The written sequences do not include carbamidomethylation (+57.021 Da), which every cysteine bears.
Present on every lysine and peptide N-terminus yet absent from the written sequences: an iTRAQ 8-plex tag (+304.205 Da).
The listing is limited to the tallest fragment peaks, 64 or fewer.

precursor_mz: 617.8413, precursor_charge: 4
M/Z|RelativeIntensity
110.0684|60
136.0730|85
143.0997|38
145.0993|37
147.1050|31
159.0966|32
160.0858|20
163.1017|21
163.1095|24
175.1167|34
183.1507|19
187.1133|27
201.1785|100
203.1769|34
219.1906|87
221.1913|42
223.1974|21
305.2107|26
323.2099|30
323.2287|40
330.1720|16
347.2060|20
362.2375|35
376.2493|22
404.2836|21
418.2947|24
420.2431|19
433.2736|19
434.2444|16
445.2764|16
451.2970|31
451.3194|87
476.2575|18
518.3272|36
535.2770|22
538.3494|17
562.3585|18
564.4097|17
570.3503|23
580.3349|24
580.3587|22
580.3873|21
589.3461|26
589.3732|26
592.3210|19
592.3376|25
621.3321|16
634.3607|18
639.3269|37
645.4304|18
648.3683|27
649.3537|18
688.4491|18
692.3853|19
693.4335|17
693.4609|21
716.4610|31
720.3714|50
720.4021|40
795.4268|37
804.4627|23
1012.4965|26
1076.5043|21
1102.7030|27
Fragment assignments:
  451.32 y1+
  580.36 y2+
  404.28 b1+
  562.36 y2-H2O+
  634.36 y3-NH3+
  795.43 y12-NH3++
  305.21 cleaved tag
Best hit: VVTEEVPTDMEALVAEK
How sure: 0.60

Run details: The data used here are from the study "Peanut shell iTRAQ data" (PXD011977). Sample source (organism): Arachis hypogaea. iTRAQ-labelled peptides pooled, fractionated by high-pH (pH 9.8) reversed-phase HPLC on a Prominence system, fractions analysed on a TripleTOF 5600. Conditions of this sample: run type: fraction series; material: shell; extract: high-pH reversed-phase peptide fraction; itraq channels: mixed treatment conditions. For digestion, trypsin was used. Acquisition was done on TripleTOF 5600.